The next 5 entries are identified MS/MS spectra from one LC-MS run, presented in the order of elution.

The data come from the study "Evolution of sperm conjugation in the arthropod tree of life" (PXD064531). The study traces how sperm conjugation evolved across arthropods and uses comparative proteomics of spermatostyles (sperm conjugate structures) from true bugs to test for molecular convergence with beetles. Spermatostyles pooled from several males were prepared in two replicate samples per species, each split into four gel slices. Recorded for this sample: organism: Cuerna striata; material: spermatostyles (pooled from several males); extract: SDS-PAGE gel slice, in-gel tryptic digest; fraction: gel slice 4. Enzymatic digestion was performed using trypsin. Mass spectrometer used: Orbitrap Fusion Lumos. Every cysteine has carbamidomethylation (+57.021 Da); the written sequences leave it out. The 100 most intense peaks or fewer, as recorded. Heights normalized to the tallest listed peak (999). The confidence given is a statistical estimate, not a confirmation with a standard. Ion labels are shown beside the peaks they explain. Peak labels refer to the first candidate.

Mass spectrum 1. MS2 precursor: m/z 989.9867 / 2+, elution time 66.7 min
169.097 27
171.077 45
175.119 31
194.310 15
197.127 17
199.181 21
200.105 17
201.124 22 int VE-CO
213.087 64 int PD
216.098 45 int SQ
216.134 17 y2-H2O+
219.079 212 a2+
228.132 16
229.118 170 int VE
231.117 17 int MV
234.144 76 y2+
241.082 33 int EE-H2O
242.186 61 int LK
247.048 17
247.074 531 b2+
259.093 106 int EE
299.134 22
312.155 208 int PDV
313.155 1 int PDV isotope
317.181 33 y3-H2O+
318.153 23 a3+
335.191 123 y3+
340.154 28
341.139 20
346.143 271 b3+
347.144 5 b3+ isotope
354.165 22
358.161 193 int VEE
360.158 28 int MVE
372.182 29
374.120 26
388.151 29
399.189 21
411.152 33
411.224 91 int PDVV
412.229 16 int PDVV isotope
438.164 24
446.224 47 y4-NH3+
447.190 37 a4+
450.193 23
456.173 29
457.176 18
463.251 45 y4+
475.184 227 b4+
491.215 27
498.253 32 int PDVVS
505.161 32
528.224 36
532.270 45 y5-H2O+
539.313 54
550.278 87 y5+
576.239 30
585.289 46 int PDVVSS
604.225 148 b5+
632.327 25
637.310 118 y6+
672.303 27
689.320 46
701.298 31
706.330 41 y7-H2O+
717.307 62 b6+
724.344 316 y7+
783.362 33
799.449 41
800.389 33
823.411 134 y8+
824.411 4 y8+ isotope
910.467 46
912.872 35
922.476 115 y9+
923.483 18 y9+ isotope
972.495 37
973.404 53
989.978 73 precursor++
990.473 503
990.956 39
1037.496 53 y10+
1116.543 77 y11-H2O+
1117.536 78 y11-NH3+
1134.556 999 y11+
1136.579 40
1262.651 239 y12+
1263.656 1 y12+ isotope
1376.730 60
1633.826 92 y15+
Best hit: DMVEELKPDVVSSSQTSK [confident, 99%]

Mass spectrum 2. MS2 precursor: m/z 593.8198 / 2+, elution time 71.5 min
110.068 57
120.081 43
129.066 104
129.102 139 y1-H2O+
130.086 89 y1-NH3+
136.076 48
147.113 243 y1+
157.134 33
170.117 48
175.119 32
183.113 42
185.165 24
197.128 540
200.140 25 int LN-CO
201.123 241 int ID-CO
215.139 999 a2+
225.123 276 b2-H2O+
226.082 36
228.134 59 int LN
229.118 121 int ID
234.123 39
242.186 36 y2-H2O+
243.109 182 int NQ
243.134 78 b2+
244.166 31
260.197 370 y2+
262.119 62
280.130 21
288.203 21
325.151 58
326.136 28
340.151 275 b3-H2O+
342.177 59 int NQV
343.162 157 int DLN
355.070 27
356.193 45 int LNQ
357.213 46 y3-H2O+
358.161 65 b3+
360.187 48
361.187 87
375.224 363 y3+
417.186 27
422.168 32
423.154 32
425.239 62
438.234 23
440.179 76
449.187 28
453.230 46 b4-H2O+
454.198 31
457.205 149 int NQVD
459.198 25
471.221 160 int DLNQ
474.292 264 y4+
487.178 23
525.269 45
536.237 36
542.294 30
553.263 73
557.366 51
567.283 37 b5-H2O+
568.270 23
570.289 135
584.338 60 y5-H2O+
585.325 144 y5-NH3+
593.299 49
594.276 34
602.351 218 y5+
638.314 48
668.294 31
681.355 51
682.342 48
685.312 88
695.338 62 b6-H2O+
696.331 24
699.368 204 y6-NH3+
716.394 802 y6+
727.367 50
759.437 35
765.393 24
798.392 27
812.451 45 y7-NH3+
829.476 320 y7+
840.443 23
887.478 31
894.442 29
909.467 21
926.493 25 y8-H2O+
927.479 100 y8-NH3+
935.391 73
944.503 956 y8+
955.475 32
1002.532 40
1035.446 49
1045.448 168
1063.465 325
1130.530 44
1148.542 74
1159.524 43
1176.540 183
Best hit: EIDLNQVDLK [confident, 99%]

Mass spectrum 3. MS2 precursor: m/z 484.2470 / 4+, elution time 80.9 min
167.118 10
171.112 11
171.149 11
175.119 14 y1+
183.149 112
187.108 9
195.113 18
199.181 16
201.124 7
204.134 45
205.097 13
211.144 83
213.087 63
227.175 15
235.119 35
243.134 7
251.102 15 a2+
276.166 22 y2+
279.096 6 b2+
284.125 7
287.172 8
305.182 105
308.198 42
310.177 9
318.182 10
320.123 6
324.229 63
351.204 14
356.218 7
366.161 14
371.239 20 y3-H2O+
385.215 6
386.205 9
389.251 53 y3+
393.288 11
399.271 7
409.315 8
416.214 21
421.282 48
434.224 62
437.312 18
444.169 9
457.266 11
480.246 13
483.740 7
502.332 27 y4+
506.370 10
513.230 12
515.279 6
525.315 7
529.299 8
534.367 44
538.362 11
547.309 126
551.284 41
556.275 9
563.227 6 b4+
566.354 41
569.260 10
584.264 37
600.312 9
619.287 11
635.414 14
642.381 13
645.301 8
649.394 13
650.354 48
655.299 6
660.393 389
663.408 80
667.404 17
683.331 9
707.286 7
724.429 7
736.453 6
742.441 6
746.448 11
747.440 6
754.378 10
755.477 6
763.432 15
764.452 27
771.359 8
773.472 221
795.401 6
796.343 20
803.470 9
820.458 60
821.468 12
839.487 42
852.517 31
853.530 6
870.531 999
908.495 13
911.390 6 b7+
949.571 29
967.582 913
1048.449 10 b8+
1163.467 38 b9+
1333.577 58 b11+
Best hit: DYFHPNHHDLGVLLTR [fairly confident, 90%]

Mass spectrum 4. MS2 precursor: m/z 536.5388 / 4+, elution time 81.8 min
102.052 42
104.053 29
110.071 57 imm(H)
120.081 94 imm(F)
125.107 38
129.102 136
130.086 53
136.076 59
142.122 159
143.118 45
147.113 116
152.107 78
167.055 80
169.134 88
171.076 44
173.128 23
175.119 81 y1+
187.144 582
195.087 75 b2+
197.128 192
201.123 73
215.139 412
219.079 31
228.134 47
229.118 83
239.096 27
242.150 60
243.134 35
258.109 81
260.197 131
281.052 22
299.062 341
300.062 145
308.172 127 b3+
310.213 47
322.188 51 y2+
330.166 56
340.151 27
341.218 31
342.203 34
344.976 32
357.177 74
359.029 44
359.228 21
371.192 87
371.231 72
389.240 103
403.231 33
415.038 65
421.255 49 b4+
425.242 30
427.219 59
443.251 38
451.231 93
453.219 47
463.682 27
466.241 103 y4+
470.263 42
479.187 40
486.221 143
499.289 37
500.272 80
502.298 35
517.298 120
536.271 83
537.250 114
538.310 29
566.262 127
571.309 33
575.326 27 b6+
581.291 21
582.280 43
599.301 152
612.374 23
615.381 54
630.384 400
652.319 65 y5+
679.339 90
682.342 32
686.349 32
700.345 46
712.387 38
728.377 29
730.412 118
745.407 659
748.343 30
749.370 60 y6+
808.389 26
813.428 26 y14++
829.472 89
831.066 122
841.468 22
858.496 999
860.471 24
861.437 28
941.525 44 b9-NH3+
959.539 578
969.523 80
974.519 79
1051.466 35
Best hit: GHLLPGVQRPPQNPWGSFR [fairly confident, 90%]
Probably co-isolated: LTLDLQELK/2 at m/z 536.82, with y1+ = 147.113; b2+ = 215.139; y2+ = 260.197; y3+ = 389.240; b4+ = 443.251; y4+ = 517.298; y5+ = 630.384; y6+ = 745.407; y7+ = 858.496; y8+ = 959.539

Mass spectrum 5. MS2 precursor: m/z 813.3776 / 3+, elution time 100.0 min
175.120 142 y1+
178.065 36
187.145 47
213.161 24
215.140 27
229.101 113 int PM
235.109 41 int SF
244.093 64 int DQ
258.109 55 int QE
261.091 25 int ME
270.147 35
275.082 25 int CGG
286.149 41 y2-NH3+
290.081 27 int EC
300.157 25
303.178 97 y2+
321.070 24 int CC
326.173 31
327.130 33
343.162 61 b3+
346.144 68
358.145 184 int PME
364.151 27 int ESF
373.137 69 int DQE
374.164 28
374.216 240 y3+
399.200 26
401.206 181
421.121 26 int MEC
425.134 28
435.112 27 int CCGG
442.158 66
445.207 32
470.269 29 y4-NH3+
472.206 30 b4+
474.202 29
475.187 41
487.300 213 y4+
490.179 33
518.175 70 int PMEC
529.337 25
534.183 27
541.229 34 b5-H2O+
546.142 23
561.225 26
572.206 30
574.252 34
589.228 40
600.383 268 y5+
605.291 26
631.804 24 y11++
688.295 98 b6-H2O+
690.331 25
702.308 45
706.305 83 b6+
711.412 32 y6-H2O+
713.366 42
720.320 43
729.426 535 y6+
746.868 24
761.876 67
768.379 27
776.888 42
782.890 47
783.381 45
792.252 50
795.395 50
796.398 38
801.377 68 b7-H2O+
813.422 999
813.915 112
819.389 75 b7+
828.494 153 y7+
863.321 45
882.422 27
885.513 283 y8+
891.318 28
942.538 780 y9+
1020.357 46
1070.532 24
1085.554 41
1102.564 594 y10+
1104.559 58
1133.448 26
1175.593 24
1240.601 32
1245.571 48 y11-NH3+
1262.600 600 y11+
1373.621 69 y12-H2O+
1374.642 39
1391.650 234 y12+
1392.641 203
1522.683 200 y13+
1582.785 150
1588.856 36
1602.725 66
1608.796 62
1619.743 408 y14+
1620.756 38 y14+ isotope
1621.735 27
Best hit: VDQESFLPMECCGGVELLAQR [confident, 99%]